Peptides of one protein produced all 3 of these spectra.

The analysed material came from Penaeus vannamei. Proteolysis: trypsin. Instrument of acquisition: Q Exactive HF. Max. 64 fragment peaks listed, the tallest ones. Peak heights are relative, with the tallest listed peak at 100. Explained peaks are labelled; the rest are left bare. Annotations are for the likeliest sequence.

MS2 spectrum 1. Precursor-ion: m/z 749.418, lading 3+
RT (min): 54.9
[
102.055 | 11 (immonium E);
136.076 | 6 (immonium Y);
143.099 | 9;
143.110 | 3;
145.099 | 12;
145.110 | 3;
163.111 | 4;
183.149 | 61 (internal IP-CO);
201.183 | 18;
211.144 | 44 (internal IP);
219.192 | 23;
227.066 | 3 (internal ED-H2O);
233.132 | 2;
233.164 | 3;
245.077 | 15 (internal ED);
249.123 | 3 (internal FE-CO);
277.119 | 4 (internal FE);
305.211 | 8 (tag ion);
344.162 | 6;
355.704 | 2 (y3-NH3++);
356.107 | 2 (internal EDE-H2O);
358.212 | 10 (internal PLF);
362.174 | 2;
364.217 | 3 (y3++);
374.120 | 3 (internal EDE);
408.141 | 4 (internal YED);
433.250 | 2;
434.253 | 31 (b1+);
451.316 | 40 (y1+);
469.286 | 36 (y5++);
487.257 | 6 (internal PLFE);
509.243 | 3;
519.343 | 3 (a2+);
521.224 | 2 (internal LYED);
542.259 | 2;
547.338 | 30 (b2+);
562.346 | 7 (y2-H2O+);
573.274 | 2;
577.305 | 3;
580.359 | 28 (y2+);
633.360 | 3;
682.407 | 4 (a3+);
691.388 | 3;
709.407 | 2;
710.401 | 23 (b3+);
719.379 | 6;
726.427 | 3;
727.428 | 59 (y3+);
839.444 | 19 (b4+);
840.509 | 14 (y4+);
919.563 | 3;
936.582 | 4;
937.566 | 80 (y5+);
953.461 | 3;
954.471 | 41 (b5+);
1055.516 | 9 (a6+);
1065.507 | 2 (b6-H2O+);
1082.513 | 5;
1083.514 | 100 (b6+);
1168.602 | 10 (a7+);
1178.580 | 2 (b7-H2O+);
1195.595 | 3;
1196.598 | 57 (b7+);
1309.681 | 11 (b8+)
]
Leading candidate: (+304.21)-ELYEDELIPLFEK(+304.21) - 99%

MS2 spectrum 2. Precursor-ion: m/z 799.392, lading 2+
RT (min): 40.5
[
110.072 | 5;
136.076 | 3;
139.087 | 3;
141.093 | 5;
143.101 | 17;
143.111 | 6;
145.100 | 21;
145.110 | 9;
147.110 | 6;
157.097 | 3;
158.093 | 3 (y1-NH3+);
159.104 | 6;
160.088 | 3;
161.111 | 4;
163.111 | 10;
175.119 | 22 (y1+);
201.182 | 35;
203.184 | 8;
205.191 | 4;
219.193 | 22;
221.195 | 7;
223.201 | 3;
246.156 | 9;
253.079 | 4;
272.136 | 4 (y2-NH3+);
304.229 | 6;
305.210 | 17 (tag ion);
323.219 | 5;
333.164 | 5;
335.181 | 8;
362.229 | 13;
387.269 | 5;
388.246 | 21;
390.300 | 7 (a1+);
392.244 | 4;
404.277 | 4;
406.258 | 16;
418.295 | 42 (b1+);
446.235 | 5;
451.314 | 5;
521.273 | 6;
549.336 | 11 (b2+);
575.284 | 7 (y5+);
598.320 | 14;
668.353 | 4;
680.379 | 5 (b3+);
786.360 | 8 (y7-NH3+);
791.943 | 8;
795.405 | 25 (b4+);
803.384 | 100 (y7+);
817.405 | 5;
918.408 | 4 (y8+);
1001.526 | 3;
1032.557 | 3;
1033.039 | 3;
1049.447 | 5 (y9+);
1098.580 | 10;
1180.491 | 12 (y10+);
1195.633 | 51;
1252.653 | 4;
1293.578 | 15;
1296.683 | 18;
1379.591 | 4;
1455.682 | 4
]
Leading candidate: (+304.21)-LMMDPMTGQNR - 99%

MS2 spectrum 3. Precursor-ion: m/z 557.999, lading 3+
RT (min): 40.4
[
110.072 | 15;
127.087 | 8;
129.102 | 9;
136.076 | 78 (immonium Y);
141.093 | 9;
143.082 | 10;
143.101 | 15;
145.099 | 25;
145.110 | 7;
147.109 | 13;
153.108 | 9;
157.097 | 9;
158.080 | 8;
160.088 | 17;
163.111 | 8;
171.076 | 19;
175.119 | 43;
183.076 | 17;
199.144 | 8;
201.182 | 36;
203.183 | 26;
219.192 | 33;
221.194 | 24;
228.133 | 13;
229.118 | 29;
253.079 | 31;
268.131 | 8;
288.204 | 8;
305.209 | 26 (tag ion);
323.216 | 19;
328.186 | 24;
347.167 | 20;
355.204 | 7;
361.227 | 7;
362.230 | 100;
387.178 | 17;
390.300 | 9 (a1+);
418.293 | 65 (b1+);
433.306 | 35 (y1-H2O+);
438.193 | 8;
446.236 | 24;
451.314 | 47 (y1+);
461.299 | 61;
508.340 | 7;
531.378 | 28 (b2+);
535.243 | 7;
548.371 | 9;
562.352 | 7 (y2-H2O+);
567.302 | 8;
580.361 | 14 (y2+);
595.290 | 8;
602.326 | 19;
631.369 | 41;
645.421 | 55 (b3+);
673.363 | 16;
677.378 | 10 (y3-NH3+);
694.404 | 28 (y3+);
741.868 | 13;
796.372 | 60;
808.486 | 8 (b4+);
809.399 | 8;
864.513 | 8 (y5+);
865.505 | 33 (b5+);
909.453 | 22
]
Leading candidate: (+304.21)-LINYGLNEK(+304.21) - 99%

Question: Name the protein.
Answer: RRM domain-containing protein (C7M84_008603, A0A3R7SSF9).

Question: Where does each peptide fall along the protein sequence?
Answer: LINYGLNEK (25-33), ELYEDELIPLFEK (167-179), LMMDPMTGQNR (188-198).

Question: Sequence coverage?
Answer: 9% of the sequence (33 out of 352 residues).